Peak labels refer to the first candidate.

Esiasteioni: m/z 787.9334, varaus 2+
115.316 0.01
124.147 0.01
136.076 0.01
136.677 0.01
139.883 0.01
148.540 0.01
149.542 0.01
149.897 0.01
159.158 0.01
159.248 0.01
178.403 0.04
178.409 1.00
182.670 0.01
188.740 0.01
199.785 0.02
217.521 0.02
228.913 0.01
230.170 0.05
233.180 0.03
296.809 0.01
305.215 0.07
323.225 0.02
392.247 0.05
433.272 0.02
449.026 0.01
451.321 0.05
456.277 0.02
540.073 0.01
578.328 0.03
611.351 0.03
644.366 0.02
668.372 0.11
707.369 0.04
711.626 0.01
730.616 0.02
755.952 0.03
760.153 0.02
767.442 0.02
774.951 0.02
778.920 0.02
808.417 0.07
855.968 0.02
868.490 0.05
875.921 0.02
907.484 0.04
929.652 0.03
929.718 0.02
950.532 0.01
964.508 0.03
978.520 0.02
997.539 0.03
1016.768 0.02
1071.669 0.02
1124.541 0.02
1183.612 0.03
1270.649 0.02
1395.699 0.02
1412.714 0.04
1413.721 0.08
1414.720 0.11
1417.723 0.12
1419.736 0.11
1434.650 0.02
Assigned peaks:
* 305.215 = cleaved tag
* 392.247 = b1
* 451.321 = y1
* 578.328 = b2
* 611.351 = y2
* 668.372 = y3
* 707.369 = b3
* 767.442 = y4
* 778.920 = p-H2O(2+)
* 808.417 = b4
* 868.490 = y5
* 907.484 = b5
* 964.508 = b6
* 997.539 = y6
* 1124.541 = b7
* 1183.612 = y7
Top hit: [TMTpro]-SWETVGC[Carbamidomethyl]K[TMTpro]
Posterior probability: 90%
Molecular formula: C57[13C]14H113N13[15N]4O20S; Monoisotopic mass: 1573.8420 Da; Precursor error: +6.5 ppm; Explained intensity: 24%; Observed mass: 1573.852 Da; Termini: one end was not made by the enzyme

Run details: The sample was prepared from Homo sapiens. Conditions of this sample: strain: HCT116; material: cell lysate; extract: soluble fraction after 48-58 °C heat gradient; multiplexed treatments: water control, O-acetyl-ADP-ribose, ADP-ribose, nicotinamide, NAD, AMP (1 mM each). The digestion used trypsin. MS/MS on Orbitrap Fusion Lumos, fragmentation by HCD.